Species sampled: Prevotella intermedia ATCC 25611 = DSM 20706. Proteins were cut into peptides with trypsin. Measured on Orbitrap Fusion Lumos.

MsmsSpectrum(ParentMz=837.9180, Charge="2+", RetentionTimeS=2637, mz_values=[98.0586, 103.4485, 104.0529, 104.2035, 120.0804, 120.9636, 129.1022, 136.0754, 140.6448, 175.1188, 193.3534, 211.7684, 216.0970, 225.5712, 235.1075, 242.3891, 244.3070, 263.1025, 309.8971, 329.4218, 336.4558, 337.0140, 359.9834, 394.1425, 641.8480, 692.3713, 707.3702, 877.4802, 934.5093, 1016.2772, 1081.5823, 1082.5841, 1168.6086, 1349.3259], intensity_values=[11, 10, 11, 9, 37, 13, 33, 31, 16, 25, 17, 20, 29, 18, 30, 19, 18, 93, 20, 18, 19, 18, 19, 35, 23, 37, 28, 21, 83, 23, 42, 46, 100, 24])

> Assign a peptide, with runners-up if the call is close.
DFMLSFGGKPVSAYR (99%)

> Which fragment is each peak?
1168.6086 is y11, 263.1025 is b2, 934.5093 is y9, 1082.5841 is y10 isotope, 1081.5823 is y10, 692.3713 is y6, 120.0804 is Imm-F, 394.1425 is b3, 136.0754 is Imm-Y, 235.1075 is a2, 175.1188 is y1, 877.4802 is y8, 104.0529 is Imm-M

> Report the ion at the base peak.
m/z 1168.6086: y11, the last 11 residues (SFGGKPVSAYR), charge 1+.

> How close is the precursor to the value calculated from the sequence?
m/z (calc) = 837.9191; error = -1.3 ppm.